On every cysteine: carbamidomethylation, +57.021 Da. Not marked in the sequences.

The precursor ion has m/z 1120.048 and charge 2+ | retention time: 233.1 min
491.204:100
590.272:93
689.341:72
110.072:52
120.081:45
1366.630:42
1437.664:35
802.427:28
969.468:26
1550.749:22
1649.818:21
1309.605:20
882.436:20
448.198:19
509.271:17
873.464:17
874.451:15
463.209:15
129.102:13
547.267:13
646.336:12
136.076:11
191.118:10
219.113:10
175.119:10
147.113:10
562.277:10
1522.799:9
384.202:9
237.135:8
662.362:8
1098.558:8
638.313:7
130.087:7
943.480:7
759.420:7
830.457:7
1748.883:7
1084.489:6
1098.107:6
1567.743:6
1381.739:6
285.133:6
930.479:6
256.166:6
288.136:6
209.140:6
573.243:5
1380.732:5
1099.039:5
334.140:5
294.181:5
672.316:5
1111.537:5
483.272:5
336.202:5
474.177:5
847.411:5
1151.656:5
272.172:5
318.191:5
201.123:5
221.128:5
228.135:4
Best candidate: [Carbamyl]-YFHVVIAGPQDSPFEGGTFK (secure, 99%)
Chemical formula: C105H147N25O30
Theoretical neutral mass: 2238.0746 Da
Bonds covered: 14 of 19
Annotated peaks:
491.204:100 b(3)
590.272:93 b(4)
689.341:72 b(5)
110.072:52 imm H
120.081:45 imm F
1366.630:42 y(13)
1437.664:35 y(14)
802.427:28 b(6)
969.468:26 y(9)
1550.749:22 y(15)
1649.818:21 y(16)
1309.605:20 y(12)
882.436:20 y(8)
448.198:19 ?
509.271:17 y(5)
873.464:17 b(7)
874.451:15 ?
463.209:15 a(3)
129.102:13 y(1)-H2O
547.267:13 ?
646.336:12 ?
136.076:11 imm Y
191.118:10 ?
219.113:10 ?
175.119:10 ?
147.113:10 y(1)
562.277:10 a(4)
1522.799:9 ?
384.202:9 int(FHV)
237.135:8 int(HV)
662.362:8 ?
1098.558:8 ?
638.313:7 y(6)
130.087:7 y(1)-NH3
943.480:7 y(18)²⁺
759.420:7 ?
830.457:7 ?
1748.883:7 y(17)
1084.489:6 y(10)
1098.107:6 ?
1567.743:6 ?
1381.739:6 ?
285.133:6 int(FH)
930.479:6 b(8)
256.166:6 ?
288.136:6 ?
209.140:6 int(HV-CO)
573.243:5 ?
1380.732:5 ?
1099.039:5 ?
334.140:5 int(FEG)
294.181:5 y(2)
672.316:5 ?
1111.537:5 prec-NH3²⁺
483.272:5 int(FHVV)
336.202:5 int(HVV)
474.177:5 ?
847.411:5 ?
1151.656:5 ?
272.172:5 ?
318.191:5 ?
201.123:5 ?
221.128:5 ?
228.135:4 ?

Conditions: Organism: Homo sapiens. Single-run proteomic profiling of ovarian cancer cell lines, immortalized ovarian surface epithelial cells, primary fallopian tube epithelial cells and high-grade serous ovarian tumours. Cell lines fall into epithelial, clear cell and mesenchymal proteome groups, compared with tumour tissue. Experimental condition: material: cell line; strain: SNU119. Digestion of the proteins employed trypsin. Spectra were acquired by HCD fragmentation.